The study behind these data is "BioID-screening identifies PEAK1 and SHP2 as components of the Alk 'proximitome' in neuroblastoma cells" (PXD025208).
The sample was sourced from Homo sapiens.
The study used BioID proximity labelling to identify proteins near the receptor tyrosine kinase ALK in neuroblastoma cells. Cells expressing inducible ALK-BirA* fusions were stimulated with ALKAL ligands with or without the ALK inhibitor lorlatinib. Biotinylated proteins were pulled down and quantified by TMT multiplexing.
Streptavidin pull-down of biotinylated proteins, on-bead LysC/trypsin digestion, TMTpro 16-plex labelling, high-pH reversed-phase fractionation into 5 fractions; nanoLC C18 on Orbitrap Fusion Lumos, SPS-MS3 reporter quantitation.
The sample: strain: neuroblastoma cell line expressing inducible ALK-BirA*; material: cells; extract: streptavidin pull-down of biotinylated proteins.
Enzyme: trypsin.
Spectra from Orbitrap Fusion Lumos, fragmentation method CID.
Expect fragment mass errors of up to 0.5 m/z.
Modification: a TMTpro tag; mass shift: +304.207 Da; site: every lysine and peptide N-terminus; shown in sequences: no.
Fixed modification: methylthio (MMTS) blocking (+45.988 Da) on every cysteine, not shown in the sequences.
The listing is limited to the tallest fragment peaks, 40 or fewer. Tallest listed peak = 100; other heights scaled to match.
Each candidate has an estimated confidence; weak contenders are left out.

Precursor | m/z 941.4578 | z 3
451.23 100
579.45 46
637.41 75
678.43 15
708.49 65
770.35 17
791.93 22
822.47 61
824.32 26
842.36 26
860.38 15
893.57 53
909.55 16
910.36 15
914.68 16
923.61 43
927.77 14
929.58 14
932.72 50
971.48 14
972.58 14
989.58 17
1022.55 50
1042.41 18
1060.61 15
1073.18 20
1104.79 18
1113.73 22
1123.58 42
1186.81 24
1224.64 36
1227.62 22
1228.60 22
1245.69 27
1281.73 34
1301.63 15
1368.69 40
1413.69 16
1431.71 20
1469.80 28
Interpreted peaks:
| m/z | ion |
|---|---|
| 451.23 | y1 |
| 579.45 | y2 |
| 678.43 | y3 |
| 770.35 | b4 |
| 893.57 | y5 |
| 1073.18 | b18(2+) |
| 1113.73 | b19-H2O(2+) |
| 1186.81 | b20(2+) |
| 1245.69 | b9-NH3 |
| 1301.63 | b10-H2O |
Top candidate: TCTNPAPLNGGAFCEGQSVQK
ID confidence: 0.90
PTMs: only the fixed ones | Formula: C106[13C]14H194N28[15N]4O37S4 | Theoretical neutral mass: 2821.3517 Da | Precursor error: -0.0 ppm | Share of listed intensity explained: 28% | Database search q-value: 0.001 | From protein: Netrin receptor UNC5C (UNC5C, O95185) | Residues the ladder does not order: T1-N4, P5-G16, Q17-S18